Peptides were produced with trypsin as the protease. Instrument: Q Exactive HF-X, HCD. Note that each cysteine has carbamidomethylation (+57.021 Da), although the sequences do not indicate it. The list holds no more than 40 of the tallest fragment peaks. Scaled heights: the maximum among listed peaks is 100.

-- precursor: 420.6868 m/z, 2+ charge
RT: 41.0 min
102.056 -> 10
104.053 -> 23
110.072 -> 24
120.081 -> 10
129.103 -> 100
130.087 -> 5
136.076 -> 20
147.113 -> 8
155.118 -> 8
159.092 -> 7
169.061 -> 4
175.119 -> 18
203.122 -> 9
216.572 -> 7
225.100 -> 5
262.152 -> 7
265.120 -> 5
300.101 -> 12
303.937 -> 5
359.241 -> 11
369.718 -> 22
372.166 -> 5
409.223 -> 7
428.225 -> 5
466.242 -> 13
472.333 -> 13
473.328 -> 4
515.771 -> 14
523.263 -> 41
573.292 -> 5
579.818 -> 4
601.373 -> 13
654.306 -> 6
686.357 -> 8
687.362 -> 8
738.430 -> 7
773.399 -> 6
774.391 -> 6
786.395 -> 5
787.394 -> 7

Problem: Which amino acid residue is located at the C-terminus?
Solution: Arginine (R)

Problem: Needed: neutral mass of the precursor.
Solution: Mass (neutral) 839.359 Da, computed as (m/z − 1.00728) × 2.

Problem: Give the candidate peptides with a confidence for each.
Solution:
1) EGMGGFSR (0.99)

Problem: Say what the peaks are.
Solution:
mz,ion
102.056,a1
104.053,imm(M)
120.081,imm(F)
169.061,b2-H2O
175.119,y1
262.152,y2
300.101,b3-H2O
409.223,y3
466.242,y4
523.263,y5
654.306,y6

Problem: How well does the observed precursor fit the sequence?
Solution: -0.6 ppm, based on a calculated m/z of 420.6871.

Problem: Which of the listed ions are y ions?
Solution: y1, y2, y3, y4, y5 and y6.

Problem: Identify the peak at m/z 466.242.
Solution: Assignment for m/z 466.242: y4, i.e. the last 4 residues (GFSR), charge 1+.

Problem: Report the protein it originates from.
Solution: Rho guanine nucleotide exchange factor 5 (Arhgef5, E9Q7D5), residues 1062 to 1069.